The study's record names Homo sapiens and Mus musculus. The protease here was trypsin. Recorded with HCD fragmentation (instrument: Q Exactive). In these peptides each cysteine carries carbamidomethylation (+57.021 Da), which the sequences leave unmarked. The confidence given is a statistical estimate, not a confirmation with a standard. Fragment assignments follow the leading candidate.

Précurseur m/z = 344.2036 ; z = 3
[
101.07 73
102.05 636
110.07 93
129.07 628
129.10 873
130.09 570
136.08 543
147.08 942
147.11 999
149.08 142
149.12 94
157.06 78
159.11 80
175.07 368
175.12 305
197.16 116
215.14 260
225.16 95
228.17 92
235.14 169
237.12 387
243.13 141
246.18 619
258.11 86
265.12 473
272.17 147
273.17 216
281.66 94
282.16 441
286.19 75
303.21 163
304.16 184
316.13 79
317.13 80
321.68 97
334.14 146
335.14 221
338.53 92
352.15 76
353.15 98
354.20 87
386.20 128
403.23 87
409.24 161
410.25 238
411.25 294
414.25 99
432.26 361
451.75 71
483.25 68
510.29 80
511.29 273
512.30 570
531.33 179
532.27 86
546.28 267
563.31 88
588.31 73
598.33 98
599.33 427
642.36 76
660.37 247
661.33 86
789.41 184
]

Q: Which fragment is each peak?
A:
- y1, 147.11
- y2, 303.21
- y3, 432.26
- y4, 531.33
- y5, 660.37
- y6, 789.41
- y7++, 451.75
- y1-H2O, 129.10
- y1-NH3, 130.09
- y2-NH3, 286.19
- y3-H2O, 414.25
- y5-H2O, 642.36
- y5-H2O++, 321.68
- y6-H2O++, 386.20
- b2-NH3, 225.16
- b3-NH3, 354.20
- b4-NH3, 483.25
- prec-NH3+++, 338.53
- imm(E), 102.05

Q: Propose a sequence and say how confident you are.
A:
1. KLEEVERK	90%